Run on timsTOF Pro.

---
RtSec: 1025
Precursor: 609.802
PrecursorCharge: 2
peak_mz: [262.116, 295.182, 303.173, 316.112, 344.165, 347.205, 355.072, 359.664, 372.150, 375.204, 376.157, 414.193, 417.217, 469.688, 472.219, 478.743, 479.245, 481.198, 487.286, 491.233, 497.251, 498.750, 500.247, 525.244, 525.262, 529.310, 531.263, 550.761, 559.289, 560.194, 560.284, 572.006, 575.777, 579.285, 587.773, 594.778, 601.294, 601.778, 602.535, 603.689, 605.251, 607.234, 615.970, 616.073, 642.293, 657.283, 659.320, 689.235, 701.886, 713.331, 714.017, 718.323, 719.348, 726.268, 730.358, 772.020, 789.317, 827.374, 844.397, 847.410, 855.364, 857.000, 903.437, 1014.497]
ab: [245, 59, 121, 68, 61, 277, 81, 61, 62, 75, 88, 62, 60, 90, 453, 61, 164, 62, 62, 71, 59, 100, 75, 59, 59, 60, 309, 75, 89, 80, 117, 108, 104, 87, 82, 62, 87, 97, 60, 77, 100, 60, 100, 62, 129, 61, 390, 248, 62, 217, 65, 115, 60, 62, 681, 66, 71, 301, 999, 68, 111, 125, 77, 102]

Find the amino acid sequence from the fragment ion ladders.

A neutral mass of 1217.589 Da follows from the precursor at m/z 609.802 with charge 2+.

Beginning at water plus a proton (19.018), read the y ions from the C-terminus:
y2 303.173: +284.155 = possibly Q + R
y3 417.217: +114.044 = N
y4 531.263: +114.046 = N
y5 659.320: +128.057 = Q
y6 730.358: +71.038 = A
y7 844.397: +114.039 = N
y9 1014.497: +170.100 = possibly A + V, or G + L/I
End of the y ladder to MH+: 204.10 = possibly F + G

b ladder from the N-terminus, baseline proton = 1.007:
b 262.116: +261.109 = possibly F + N
b 375.204: +113.088 = L/I
b 560.284: +185.080 = possibly A + N, or G + Q

b 262.116 plus y 1014.497 differs from the neutral mass plus two protons by 57.01 = G

Putting the steps together: [gap 204.10]GLNAQNN[gap 284.155]. This is not a full sequence. L stands for leucine or isoleucine, which have the same mass.

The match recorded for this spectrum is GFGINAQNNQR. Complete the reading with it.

GF weighs 204.090, for the gap of 204.10.
QR weighs 284.160, for the gap of 284.155.
Calculated mass 1217.590 Da; observed 1217.589 Da.

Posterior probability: 99%
Peaks accounted for: 303.17 [y_2], 417.22 [y_3], 531.26 [y_4], 659.32 [y_5], 730.36 [y_6], 844.40 [y_7], 479.25 [y_8 2+], 1014.50 [y_9], 262.12 [b_3], 375.20 [b_4], 560.28 [b_6], 642.29 [y_5-NH3], 713.33 [y_6-NH3], 827.37 [y_7-NH3], 414.19 [y_7-NH3 2+], 472.22 [b_5-NH3], 347.21 [a_4], 601.29 [parent-NH3 2+]